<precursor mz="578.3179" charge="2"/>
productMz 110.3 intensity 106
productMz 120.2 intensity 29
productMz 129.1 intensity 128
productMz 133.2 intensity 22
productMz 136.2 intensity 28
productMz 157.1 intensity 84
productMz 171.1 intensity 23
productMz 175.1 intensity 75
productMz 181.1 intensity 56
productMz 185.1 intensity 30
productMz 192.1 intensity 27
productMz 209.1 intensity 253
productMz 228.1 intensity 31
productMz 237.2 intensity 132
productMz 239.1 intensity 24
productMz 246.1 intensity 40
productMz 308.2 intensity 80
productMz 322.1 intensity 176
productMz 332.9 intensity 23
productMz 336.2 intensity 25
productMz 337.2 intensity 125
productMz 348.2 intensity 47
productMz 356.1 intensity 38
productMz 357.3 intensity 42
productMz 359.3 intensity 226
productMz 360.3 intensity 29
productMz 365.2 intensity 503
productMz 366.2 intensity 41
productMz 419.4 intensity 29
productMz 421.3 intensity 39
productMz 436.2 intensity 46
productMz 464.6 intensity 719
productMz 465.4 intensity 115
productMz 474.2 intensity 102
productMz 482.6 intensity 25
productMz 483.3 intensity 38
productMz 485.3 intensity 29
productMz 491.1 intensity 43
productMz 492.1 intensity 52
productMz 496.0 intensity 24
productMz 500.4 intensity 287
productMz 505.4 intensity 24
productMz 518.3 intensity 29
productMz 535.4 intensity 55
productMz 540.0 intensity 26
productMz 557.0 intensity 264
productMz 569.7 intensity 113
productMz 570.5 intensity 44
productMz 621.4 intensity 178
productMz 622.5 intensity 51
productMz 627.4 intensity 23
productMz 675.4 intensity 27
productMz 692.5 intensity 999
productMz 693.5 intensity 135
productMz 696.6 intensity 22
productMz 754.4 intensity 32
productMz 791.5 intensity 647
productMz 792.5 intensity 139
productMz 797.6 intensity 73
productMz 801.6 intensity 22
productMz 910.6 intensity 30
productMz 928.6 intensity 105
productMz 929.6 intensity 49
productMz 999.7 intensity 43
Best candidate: (+43.01)-IAHVAFDLAR - 90%
PTMs: carbamylation on the N-terminus | Molecular formula: C52H82N16O14 | Monoisotopic mass: 1154.6196 Da | Precursor mass error: +1.4 ppm | Intensity explained: 72% | Cleavages seen: 9 of 9 | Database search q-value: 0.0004 | Protein: 3-isopropylmalate dehydrogenase (leuB, A0AAX3WA53) | Protein positions: 173-182 | Organism: Methylorubrum extorquens | Observed mass: 1154.621 Da
Fragment assignments: 175.1 y_1; 246.1 y_2; 359.3 y_3; 474.2 y_4; 621.4 y_5; 692.5 y_6; 791.5 y_7; 928.6 y_8; 999.7 y_9; 500.4 y_9 2+; 157.1 b_1; 365.2 b_3; 535.4 b_5; 797.6 b_7; 675.4 y_6-NH3; 129.1 a_1; 337.2 a_3; 464.6 y_8 2+ or b_4; 569.7 precursor-H2O 2+; 110.3 imm. H; 120.2 imm. F; 360.3 y_3 13C; 366.2 b_3 13C; 622.5 y_5 13C; 693.5 y_6 13C; 792.5 y_7 13C; 929.6 y_8 13C

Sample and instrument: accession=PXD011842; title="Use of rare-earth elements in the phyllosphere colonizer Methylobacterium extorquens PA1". The biological source of the sample is Methylorubrum extorquens PA1. The protease here was trypsin. Instrument and fragmentation method: Orbitrap Fusion, HCD. Fragments were measured at unit resolution, so match them within 0.5 m/z.